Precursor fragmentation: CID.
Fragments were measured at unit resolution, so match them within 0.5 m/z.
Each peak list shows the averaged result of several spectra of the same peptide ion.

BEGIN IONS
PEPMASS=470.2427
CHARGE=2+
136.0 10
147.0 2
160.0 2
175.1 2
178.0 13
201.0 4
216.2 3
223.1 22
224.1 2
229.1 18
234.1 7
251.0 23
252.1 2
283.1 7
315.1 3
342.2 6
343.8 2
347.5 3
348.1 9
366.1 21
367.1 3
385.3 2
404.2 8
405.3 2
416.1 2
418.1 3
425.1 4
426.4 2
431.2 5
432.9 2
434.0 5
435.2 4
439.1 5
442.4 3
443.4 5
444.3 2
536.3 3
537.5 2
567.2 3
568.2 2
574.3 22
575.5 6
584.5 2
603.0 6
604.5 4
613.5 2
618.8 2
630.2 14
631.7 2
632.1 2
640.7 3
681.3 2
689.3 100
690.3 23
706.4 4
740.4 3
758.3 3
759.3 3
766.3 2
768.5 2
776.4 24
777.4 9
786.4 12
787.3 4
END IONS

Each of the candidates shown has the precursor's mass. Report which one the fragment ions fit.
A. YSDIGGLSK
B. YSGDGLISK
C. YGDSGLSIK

A = YSDIGGLSK. b and y ions that find a matching peak: 11 for A, 8 for B and 4 for C.

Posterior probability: 0.99
Peak annotations:
- y7+, 689.3
- y8+, 776.4
- b2+, 251.0
- y7+ iso1, 690.3
- y6+, 574.3
- a2+, 223.1
- b3+, 366.1
- b3-H2O+, 348.1
- y8+ iso1, 777.4
- y4+, 404.2
- y2+, 234.1
- b7+, 706.4
- y8-H2O+, 758.3
- b5+, 536.3
- b3+ iso1, 367.1
- y1+, 147.0
- y4+ iso1, 405.3